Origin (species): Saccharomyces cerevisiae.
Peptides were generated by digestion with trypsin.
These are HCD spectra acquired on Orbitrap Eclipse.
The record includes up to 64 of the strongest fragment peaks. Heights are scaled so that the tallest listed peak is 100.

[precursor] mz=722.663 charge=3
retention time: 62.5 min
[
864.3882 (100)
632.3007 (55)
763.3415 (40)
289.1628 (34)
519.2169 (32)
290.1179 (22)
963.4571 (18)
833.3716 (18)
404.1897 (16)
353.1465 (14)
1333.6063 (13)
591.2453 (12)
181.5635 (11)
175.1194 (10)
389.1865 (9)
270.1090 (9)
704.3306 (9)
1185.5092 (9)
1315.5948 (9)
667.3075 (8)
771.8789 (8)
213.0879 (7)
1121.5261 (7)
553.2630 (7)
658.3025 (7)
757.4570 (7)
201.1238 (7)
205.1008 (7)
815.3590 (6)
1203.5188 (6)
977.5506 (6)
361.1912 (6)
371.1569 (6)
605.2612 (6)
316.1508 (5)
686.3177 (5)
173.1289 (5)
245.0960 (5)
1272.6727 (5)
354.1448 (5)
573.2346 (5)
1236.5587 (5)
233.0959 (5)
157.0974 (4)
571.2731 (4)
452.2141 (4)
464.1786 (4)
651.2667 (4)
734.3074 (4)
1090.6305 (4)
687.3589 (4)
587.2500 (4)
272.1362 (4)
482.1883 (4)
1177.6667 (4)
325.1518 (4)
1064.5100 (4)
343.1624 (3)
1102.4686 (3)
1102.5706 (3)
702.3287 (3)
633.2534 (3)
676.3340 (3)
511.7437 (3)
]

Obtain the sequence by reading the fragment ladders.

Charge 3+ and m/z 722.663 put the neutral mass of the precursor at 2164.967 Da.

The y ions, taken from the C-terminus, build up from water plus a proton (19.018):
y1 175.1194: +156.1016 = R
y2 289.1628: +114.0434 = N
y3 404.1897: +115.0269 = D
y4 519.2169: +115.0272 = D
y5 632.3007: +113.0838 = L/I
y6 763.3415: +131.0408 = M
y7 864.3882: +101.0467 = T
y8 963.4571: +99.0689 = V
y9 1064.5100: +101.0529 = T
y10 1121.5261: +57.0161 = G
y11 1236.5587: +115.0326 = D
y12 1333.6063: +97.0476 = P
Whole peptide (MH+) minus the last y ion: 832.37 = a stretch that the mass alone does not identify

b ladder, starting at 1.007 for a proton, read from the N-terminus:
b 290.1179: +289.1106 = a stretch that the mass alone does not identify
b 389.1865: +99.0686 = V
b 591.2453: +202.0588 = a gap, perhaps A + M, or D + S
b 704.3306: +113.0853 = L/I
b 833.3716: +129.0410 = E
b 1102.4686: +269.0970 = a stretch that the mass alone does not identify
b 1203.5188: +101.0502 = T

Putting the steps together: [289.1106]V[202.0588]LEPDGTVTMLDDNR. This is not a full sequence. L stands for leucine or isoleucine, which have the same mass.

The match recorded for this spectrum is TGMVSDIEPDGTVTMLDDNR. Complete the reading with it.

- TGM: calculated 289.110, observed 289.1106
- SD: calculated 202.059, observed 202.0588
Calculated mass 2164.962 Da; observed 2164.967 Da.

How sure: 99%
Identified fragments: 173.13 is internal TV-CO, 175.12 is y1, 201.12 is internal TV, 205.10 is internal TM-CO, 213.09 is internal PD, 233.10 is internal TM, 270.11 is internal PDG, 272.14 is y2-NH3, 289.16 is y2, 290.12 is b3, 316.15 is internal SDI, 361.19 is a4, 371.16 is internal PDGT, 389.19 is b4, 404.19 is y3, 519.22 is y4, 571.27 is internal PDGTVT, 573.23 is b6-H2O, 591.25 is b6, 632.30 is y5, 658.30 is y12-H2O 2+, 667.31 is y12 2+, 676.33 is a7, 686.32 is b7-H2O, 704.33 is b7, 763.34 is y6, 815.36 is b8-H2O, 833.37 is b8, 864.39 is y7, 963.46 is y8, 1064.51 is y9, 1102.47 is b11, 1121.53 is y10, 1185.51 is b12-H2O, 1203.52 is b12, 1236.56 is y11, 1315.59 is y12-H2O, 1333.61 is y12